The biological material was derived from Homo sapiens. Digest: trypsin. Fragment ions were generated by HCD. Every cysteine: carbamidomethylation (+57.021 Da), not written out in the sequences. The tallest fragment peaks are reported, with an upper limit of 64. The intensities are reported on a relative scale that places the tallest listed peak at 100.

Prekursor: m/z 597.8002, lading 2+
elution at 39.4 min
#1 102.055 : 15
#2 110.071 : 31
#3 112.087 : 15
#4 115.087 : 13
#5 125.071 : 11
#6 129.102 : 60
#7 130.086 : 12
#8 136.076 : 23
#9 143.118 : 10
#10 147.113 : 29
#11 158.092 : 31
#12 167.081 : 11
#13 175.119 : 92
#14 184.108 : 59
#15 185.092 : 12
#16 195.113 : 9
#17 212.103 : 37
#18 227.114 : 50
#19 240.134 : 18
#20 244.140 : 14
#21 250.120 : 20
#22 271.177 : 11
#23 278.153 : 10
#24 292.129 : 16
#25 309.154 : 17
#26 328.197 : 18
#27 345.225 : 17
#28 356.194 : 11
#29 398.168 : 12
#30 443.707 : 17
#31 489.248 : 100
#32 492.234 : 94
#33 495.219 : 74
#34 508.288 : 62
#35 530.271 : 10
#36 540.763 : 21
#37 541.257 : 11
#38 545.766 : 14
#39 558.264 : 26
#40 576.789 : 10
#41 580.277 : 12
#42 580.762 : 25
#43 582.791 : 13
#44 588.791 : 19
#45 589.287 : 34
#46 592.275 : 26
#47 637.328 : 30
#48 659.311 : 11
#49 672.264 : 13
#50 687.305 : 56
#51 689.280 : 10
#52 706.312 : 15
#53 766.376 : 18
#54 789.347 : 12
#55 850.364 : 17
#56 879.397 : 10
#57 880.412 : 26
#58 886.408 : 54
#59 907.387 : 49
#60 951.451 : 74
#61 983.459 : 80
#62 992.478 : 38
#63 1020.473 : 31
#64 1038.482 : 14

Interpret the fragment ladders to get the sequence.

With m/z 597.8002 and charge 2+, the precursor has a neutral mass of 1193.586 Da.

In the y series, reading runs from the C-terminus and begins at water plus a proton (19.018):
y1 175.119: +156.101 = R
y3 345.225: +170.106 = a gap that fits A + V, or G + L/I (order open)
y4 508.288: +163.063 = Y
y5 637.328: +129.040 = E
y6 766.376: +129.048 = E
y7 880.412: +114.036 = N
y8 951.451: +71.039 = A
Last y -> MH+ (whole peptide): 243.14 = a gap that fits R + S (order open)

b-ion ladder, read starting at the N-terminus, from a single proton (1.007):
b2 244.140: +243.133 = a gap that fits D + K, or R + S (order open)
b 558.264: +314.124 = a gap that fits Q + W (order open)
b 687.305: +129.041 = E
b 850.364: +163.059 = Y
b 907.387: +57.023 = G
b 1020.473: +113.086 = L/I
The whole peptide (MH+ - H2O) lies 156.11 above the last b ion, matching R

Together the steps give [243.133]ANEEYGLR, with each open stretch written as its mass. Leu and Ile weigh the same, so both are written L.

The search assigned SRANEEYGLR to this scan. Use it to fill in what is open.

Gap 243.133 -> SR (243.133)
The peptide's calculated mass is 1193.579 Da.

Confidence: probable, 90%
What each peak is: 102.055 = Imm-E | 112.087 = Imm-R-NH3 | 136.076 = Imm-Y | 158.092 = y1-NH3 | 175.119 = y1 | 227.114 = b2-NH3 | 244.140 = b2 | 271.177 = y2-NH3 | 328.197 = y3-NH3 | 345.225 = y3 | 508.288 = y4 | 530.271 = a5 | 545.766 = y9-NH3²⁺ | 558.264 = b5 | 588.791 = parent-H2O²⁺ | 589.287 = parent-NH3²⁺ | 637.328 = y5 | 659.311 = a6 | 687.305 = b6 | 766.376 = y6 | 850.364 = b7 | 879.397 = a8 | 880.412 = y7 | 907.387 = b8 | 951.451 = y8 | 992.478 = a9 | 1020.473 = b9